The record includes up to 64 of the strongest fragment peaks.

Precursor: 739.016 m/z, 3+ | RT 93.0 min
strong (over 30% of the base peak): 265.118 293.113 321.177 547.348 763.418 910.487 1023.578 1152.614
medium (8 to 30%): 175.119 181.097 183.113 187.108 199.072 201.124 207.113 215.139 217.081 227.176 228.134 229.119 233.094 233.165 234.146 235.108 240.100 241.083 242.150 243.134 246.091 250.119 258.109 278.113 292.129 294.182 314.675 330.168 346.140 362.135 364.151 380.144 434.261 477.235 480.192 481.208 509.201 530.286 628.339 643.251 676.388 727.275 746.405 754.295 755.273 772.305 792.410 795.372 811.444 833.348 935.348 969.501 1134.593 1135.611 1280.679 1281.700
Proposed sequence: YESFMNYQELFSELLSSK 0.99
Modifications: none
Elemental formula: C101H147N21O33S
Backbone bonds with an ion: 13 of 17
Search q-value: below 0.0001
Assigned peaks: {"234.146": "y2", "321.177": "y3", "434.261": "y4", "547.348": "y5", "676.388": "y6", "763.418": "y7", "910.487": "y8", "1023.578": "y9", "1152.614": "y10", "1280.679": "y11", "293.113": "b2", "380.144": "b3", "772.305": "b6", "935.348": "b7", "746.405": "y7-NH3", "1134.593": "y10-H2O", "362.135": "b3-H2O", "509.201": "b4-H2O", "754.295": "b6-H2O", "755.273": "b6-NH3", "265.118": "a2", "183.113": "int(LS-H2O)", "199.072": "int(ES-H2O)", "201.124": "int(LS)", "207.113": "int(SF-CO)", "215.139": "int(EL-CO)", "217.081": "int(ES)", "227.176": "int(LL)", "235.108": "int(SF)", "240.100": "int(QE-H2O)", "243.134": "int(EL)", "246.091": "int(MN)", "250.119": "int(NY-CO)", "258.109": "int(QE)", "278.113": "int(NY)", "292.129": "int(YQ)", "330.168": "int(SEL)", "346.140": "int(ESF-H2O)", "364.151": "int(ESF)", "477.235": "int(ELFS)", "480.192": "int(SFMN)"}

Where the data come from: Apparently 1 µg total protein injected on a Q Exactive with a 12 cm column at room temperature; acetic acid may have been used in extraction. Protease: trypsin. Dissociation method: HCD.